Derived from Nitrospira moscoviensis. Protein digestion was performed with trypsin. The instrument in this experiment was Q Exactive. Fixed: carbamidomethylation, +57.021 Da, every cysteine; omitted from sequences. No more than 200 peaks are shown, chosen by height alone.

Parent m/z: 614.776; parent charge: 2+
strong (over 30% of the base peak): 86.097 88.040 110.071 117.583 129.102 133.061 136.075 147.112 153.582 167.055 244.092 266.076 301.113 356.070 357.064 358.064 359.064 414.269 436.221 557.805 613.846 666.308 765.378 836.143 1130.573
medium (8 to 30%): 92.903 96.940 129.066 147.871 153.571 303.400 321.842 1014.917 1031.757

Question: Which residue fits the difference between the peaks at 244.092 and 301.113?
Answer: The spacing of 57.021 matches glycine (G), whose residue mass is 57.021.

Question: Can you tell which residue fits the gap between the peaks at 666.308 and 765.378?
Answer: The gap amounts to 99.070; the matching residue is valine (V) at residue mass 99.068.

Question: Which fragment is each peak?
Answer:
y1+ +K	147.112
y4+ +SAM	436.221
y6+ +TE	666.308
y7+ +V	765.378
b2+ +DQ	244.092
b3+ +G	301.113
y1-H2O+	129.102
a1+	88.040
Y immonium	136.075

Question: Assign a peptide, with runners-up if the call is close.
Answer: DQGYVTESAMK [very strong, 99%]

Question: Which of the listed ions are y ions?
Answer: y1, y4, y6 and y7.

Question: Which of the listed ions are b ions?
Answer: b2 and b3.

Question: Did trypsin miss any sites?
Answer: It has none.

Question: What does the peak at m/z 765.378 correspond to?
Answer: mz=765.378; ion=y7+; description=the last 7 residues (VTESAMK), charge 1+